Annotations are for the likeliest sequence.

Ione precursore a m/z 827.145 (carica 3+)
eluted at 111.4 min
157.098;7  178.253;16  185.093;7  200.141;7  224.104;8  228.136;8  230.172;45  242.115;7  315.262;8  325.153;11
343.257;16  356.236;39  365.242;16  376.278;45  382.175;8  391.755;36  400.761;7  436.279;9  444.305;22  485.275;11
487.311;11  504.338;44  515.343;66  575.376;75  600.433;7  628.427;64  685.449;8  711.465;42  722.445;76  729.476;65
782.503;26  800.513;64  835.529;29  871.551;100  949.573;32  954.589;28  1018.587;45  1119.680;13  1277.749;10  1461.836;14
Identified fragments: internal PS-CO 157.098, internal PS 185.093, internal LN-CO 200.141, internal PSG-H2O 224.104, internal LN 228.136, intact tag 230.172, internal PSG 242.115, a_1 315.262, b_1 343.257, y_1 376.278, b_2 444.305, y_2-NH3 487.311, y_2 504.338, b_3 515.343, y_3 575.376, a_4 600.433, b_4 628.427, b_5-H2O 711.465, y_4 722.445, b_5 729.476, b_6-H2O 782.503, b_6 800.513, y_5 835.529, b_7 871.551, y_6 949.573, b_8-CH4SO 954.589, b_8 1018.587, y_8 1119.680, y_10 1277.749, y_12 1461.836
Sequence: (tmt)-ITAITAAM(ox)PSGTGLNLFAQK(tmt), probability 99%
Mods: a TMT 6/10/11-plex tag on the N-terminus, oxidation on M8 and a TMT 6/10/11-plex tag on K20
Chemical formula: C105[13C]8H189N25[15N]2O32S
Explained intensity: 86%
Cleavages seen: 16 of 19
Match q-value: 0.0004
Protein match: 1-deoxy-D-xylulose-5-phosphate synthase (dxs, B8FQ45)
Neutral mass: 2478.413 Da
Order not fixed by the main ion series: P9-S10, G11-T12, G13-L14

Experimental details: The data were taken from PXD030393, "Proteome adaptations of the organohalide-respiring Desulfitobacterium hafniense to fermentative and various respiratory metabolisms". Organism(s): Desulfitobacterium hafniense DCB-2. Experimental condition: strain: DCB-2; material: cells; extract: OFF-Gel peptide fraction; fraction: 12. Proteins were cut into peptides with trypsin. MS instrument: Orbitrap Fusion Lumos | fragmentation: HCD.